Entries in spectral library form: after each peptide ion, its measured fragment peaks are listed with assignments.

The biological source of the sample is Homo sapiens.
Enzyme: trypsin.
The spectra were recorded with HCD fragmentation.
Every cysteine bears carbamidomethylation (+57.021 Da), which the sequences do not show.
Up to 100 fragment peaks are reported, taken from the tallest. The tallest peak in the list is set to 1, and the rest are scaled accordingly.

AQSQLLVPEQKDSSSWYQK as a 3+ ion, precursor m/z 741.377
129.103 -- 0.12 y1-H2O
136.076 -- 0.08 imm Y
147.113 -- 0.08 y1
155.082 -- 0.04
159.093 -- 0.04 imm W
166.051 -- 0.23
172.109 -- 0.03 a2
175.120 -- 0.08
183.077 -- 0.53 b2-NH3
185.166 -- 0.04
198.088 -- 0.12 internal QS-H2O
199.109 -- 0.04 internal PE-CO
199.182 -- 0.08 internal LL-CO
200.104 -- 0.80 b2
216.099 -- 0.54 internal QS
227.104 -- 0.13 internal PE
227.177 -- 0.21 internal LL
239.151 -- 0.05
240.136 -- 0.08
242.151 -- 0.08 internal QL
252.099 -- 0.05
257.162 -- 0.14 y2-H2O
258.146 -- 0.16 y2-NH3
269.125 -- 0.05 b3-H2O
272.172 -- 0.13
275.172 -- 0.15 y2
286.153 -- 0.04
287.136 -- 0.14 b3
292.130 -- 0.08 internal YQ
299.063 -- 0.09
309.120 -- 0.04
311.173 -- 0.12 internal SQL-H2O
326.245 -- 0.04 internal LLV
327.131 -- 0.13
329.183 -- 0.68 internal SQL
338.208 -- 0.04
355.164 -- 0.18 internal PEQ
355.236 -- 0.04 internal QLL
359.028 -- 0.04
380.158 -- 0.05
398.170 -- 0.04 b4-NH3
400.220 -- 0.03
410.238 -- 0.03
414.272 -- 0.09
415.195 -- 0.08 b4
424.256 -- 0.10
425.243 -- 0.05
428.250 -- 0.11
437.274 -- 0.03
438.238 -- 0.18 y3
440.218 -- 0.12
442.267 -- 0.38 internal SQLL
483.259 -- 0.13 internal PEQK
493.243 -- 0.08
500.290 -- 0.03
523.327 -- 0.04
524.317 -- 0.03
528.277 -- 0.10 b5
541.335 -- 0.13
553.297 -- 0.05
564.773 -- 0.08 y9++
571.337 -- 0.08
596.338 -- 0.03
598.286 -- 0.05 internal PEQKD
619.794 -- 0.12 y10-H2O++
624.331 -- 0.05 b6-NH3
628.799 -- 0.11 y10++
640.337 -- 0.03
641.362 -- 0.05 b6
683.421 -- 0.04
684.321 -- 0.04 y11-H2O++
693.318 -- 0.03 y11++
693.821 -- 0.04 y11++ 13C
722.423 -- 0.04 b7-H2O
732.843 -- 0.04 y12-H2O++
733.339 -- 0.12 y12-NH3++
791.384 -- 0.42 y13++
798.382 -- 0.04 y6
847.923 -- 0.17 y14++
848.424 -- 0.22 y14++ 13C
885.416 -- 0.18 y7
904.470 -- 0.24 y15++
905.458 -- 0.03
959.986 -- 0.05 y16-NH3++
968.499 -- 0.09 y16++
1000.445 -- 0.29 y8
1003.496 -- 0.05 y17-NH3++
1012.014 -- 0.44 y17++
1045.463 -- 0.10
1128.533 -- 0.13 y9
1208.522 -- 0.11
1239.572 -- 0.04 y10-NH3
1256.594 -- 0.09 y10
1336.573 -- 0.07
1337.598 -- 0.04
1385.633 -- 0.04 y11
1465.665 -- 0.08 y12-NH3
1482.694 -- 1.00 y12
1581.755 -- 0.12 y13
2025.827 -- 0.03
Conf.: firm, 99%

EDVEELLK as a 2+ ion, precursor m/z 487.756
127.087 -- 0.01
129.102 -- 0.34 y1-H2O
129.112 -- 0.01
130.050 -- 0.01
130.086 -- 0.44 y1-NH3
136.040 -- 0.02
139.050 -- 0.03
141.102 -- 0.02
147.113 -- 0.61 y1
155.082 -- 0.06
169.097 -- 0.03
181.061 -- 0.38
187.108 -- 0.18 internal DV-CO
197.129 -- 0.01
197.165 -- 0.02
199.071 -- 0.26
199.180 -- 0.07 internal LL-CO
201.123 -- 0.13 internal VE-CO
209.056 -- 0.06
213.087 -- 0.01
215.103 -- 0.03 internal DV
215.139 -- 0.08 internal EL-CO
217.082 -- 0.07 a2
225.123 -- 0.03 internal EL-H2O
227.066 -- 0.37 b2-H2O
227.175 -- 0.03 internal LL
229.118 -- 0.27 internal VE
231.098 -- 0.04 internal EE-CO
241.082 -- 0.19 internal EE-H2O
242.186 -- 0.13 y2-H2O
243.134 -- 0.13 internal EL
243.170 -- 0.02 y2-NH3
245.077 -- 0.16 b2
259.092 -- 0.41 internal EE
260.197 -- 0.52 y2
280.129 -- 0.27
298.140 -- 0.36
298.174 -- 0.01
308.125 -- 0.02
308.160 -- 0.03
310.213 -- 0.01
326.135 -- 0.21 b3-H2O
326.171 -- 0.05
338.210 -- 0.01 internal ELL-H2O
340.151 -- 0.03 internal VEE-H2O
344.146 -- 0.01 b3
354.165 -- 0.22 internal EEL-H2O
356.219 -- 0.03 internal ELL
358.160 -- 0.17 internal VEE
365.719 -- 0.05 y6++
372.176 -- 0.24 internal EEL
373.280 -- 0.40 y3
382.161 -- 0.01
409.171 -- 0.03
427.183 -- 0.01
431.849 -- 0.01
437.173 -- 0.02
439.256 -- 0.03
443.250 -- 0.02
455.178 -- 0.10 b4-H2O
457.267 -- 0.03
467.243 -- 0.02
471.244 -- 0.07 internal VEEL
473.185 -- 0.01 b4
484.313 -- 0.26 y4-H2O
485.260 -- 0.04 internal EELL
502.323 -- 0.60 y4
548.199 -- 0.01
556.336 -- 0.01
566.213 -- 0.02
566.306 -- 0.01
584.223 -- 0.07 b5-H2O
584.318 -- 0.01
595.346 -- 0.08
613.355 -- 0.52 y5-H2O
631.366 -- 1.00 y5
694.412 -- 0.04
730.435 -- 0.26 y6
845.461 -- 0.05 y7
Conf.: firm, 99%

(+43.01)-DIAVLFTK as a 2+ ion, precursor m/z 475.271
104.763 -- 0.02
110.579 -- 0.02
113.982 -- 0.02
115.050 -- 0.03
120.081 -- 0.28 imm F
121.817 -- 0.02
129.102 -- 0.38 y1-H2O
130.086 -- 0.18 y1-NH3
131.045 -- 0.30 a1
132.124 -- 0.02
138.099 -- 0.02
139.527 -- 0.03
141.102 -- 0.04
143.118 -- 0.23 internal AV-CO
143.988 -- 0.02
145.387 -- 0.02
147.113 -- 0.42 y1
155.117 -- 0.03
156.102 -- 0.06
157.134 -- 0.14 internal IA-CO
159.040 -- 0.26 b1
159.997 -- 0.02
166.047 -- 0.02
166.784 -- 0.06
171.113 -- 0.33 internal AV
174.792 -- 0.02
175.119 -- 0.02
176.107 -- 0.03
178.943 -- 0.02
183.113 -- 0.12
185.129 -- 0.10 internal IA
185.165 -- 0.21 internal VL-CO
187.107 -- 0.02
201.123 -- 0.85
201.300 -- 0.03
211.636 -- 0.02
212.139 -- 0.03
213.160 -- 0.30 internal VL
215.128 -- 0.21
221.129 -- 0.09 internal FT-CO
223.780 -- 0.02
226.119 -- 0.07
227.102 -- 0.12
227.176 -- 0.04
229.118 -- 0.11
229.781 -- 0.02
230.077 -- 0.04
230.150 -- 0.22 y2-H2O
231.114 -- 0.03 internal FT-H2O
233.165 -- 0.20 internal LF-CO
239.175 -- 0.08
240.135 -- 0.03
244.129 -- 0.09 a2
248.161 -- 1.00 y2
248.326 -- 0.02
249.123 -- 0.15 internal FT
250.632 -- 0.02
261.160 -- 0.19 internal LF
272.124 -- 0.52 b2
275.913 -- 0.02
284.197 -- 0.58 internal IAV
294.180 -- 0.04
300.156 -- 0.06
306.313 -- 0.02
311.042 -- 0.02
315.208 -- 0.03
318.183 -- 0.03
321.246 -- 0.03
343.162 -- 0.34 b3
344.197 -- 0.02 internal LFT-H2O
359.208 -- 0.03
360.229 -- 0.04 internal VLF
362.208 -- 0.08 internal LFT
377.218 -- 0.14 y3-H2O
381.215 -- 0.07
386.245 -- 0.02
391.318 -- 0.02
395.229 -- 0.76 y3
403.269 -- 0.06
422.659 -- 0.02
429.088 -- 0.03
431.266 -- 0.09 internal AVLF
442.230 -- 0.04 b4
472.918 -- 0.02
490.303 -- 0.07 y4-H2O
493.784 -- 0.02
494.299 -- 0.06
508.314 -- 0.49 y4
575.338 -- 0.02
589.370 -- 0.04 y5-H2O
607.382 -- 0.39 y5
616.813 -- 0.02
618.365 -- 0.03
660.408 -- 0.10 y6-H2O
678.419 -- 0.66 y6
720.473 -- 0.04
791.504 -- 0.06 y7
823.597 -- 0.02
880.271 -- 0.02
942.008 -- 0.02
Conf.: firm, 99%